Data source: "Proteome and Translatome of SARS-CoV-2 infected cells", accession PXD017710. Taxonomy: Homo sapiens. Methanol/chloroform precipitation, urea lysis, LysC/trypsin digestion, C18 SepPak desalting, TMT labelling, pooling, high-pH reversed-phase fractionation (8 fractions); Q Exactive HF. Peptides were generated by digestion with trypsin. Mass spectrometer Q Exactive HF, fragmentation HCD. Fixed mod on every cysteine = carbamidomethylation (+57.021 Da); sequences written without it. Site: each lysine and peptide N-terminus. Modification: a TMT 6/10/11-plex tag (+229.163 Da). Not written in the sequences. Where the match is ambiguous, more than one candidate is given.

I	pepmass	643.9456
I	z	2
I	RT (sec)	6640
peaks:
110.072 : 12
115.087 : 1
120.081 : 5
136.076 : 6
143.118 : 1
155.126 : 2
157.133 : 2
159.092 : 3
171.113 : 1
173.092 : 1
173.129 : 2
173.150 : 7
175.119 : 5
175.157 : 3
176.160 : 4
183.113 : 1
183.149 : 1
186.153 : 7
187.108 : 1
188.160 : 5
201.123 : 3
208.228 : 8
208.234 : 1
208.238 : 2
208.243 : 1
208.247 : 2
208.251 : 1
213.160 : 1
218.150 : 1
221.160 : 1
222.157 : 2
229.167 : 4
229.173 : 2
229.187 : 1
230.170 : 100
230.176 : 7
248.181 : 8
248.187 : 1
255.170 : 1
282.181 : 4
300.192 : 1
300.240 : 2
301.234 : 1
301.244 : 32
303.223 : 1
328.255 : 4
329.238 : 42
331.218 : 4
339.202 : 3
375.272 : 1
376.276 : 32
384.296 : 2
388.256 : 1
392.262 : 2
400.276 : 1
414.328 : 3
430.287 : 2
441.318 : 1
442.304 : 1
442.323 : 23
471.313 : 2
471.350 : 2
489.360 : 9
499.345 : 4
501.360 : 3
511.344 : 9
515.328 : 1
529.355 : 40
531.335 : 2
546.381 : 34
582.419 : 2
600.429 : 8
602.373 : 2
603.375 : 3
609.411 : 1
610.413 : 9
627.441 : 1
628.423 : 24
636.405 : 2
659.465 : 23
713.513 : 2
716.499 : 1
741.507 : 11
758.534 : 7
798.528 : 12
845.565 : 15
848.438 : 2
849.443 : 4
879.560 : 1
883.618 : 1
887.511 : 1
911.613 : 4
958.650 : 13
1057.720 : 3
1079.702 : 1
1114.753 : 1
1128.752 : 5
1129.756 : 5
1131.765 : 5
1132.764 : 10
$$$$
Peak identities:
int IG-CO 143.118
int IG 171.113
int LS-CO 173.129
int LS-H2O 183.113
int SV 187.108
int LS 201.123
int VI 213.160
intact tag 230.170
int LSV-H2O 282.181
int LSV 300.192
a1 301.244
b1 329.238
y1 376.276
a2 414.328
b2 442.323
y7-NH3++ 471.313
y2-H2O 471.350
y2 489.360
a3 501.360
b3-H2O 511.344
b3 529.355
y3 546.381
a4 600.429
b4-H2O 610.413
b4 628.423
y4 659.465
a5 713.513
b5 741.507
y5 758.534
b6 798.528
y6 845.565
a7 883.618
b7 911.613
y7 958.650
Peptide: VLSVIGLK
Probability correct: 99%
Modifications: only the fixed ones | Formula: C55[13C]8H113N11[15N]2O14 | Precursor mass error: +2.1 ppm | Bonds covered: 7 of 7 | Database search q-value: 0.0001 | Protein's organism: Homo sapiens | Measured neutral mass: 1285.877 Da
Likely co-fragmented peptide: TVTAMDVVYALKR, charge 3, m/z 642.38; its peaks: y1 175.119, b2 430.287, b3 531.335, b4 602.373, y4 716.499, b6 848.438, y5 879.560